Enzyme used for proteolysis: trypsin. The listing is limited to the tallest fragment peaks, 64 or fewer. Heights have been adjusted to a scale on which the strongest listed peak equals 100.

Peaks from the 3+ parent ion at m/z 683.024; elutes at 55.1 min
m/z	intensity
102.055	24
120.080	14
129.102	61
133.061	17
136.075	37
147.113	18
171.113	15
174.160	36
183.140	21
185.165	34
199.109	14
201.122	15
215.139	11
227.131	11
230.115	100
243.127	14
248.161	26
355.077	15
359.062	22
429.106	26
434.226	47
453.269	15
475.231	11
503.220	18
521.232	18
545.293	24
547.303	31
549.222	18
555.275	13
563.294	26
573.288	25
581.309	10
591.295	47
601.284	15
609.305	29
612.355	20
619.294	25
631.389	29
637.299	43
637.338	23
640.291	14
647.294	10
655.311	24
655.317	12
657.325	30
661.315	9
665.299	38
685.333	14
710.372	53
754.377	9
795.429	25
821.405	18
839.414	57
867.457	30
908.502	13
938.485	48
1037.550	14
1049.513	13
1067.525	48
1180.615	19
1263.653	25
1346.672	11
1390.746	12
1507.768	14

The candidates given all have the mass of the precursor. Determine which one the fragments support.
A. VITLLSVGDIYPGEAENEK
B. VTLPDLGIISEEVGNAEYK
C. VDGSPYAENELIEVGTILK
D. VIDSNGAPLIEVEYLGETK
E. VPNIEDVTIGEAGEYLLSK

VIDSNGAPLIEVEYLGETK, option D.

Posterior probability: 0.99
Peak identities:
- y(1)-H2O, 129.102
- y(7), 839.414
- y(6), 710.372
- y(9), 1067.525
- y(8), 938.485
- y(4), 434.226
- imm(Y), 136.075
- a(2), 185.165
- y(5), 547.303
- b(7), 657.325
- b(9), 867.457
- y(2), 248.161
- imm(E), 102.055
- y(10), 1180.615
- y(7)-H2O, 821.405
- y(1), 147.113
- PLIE internal, 453.269
- b(7)-NH3, 640.291
- y(9)-H2O, 1049.513
- y(12), 1390.746
- b(8), 754.377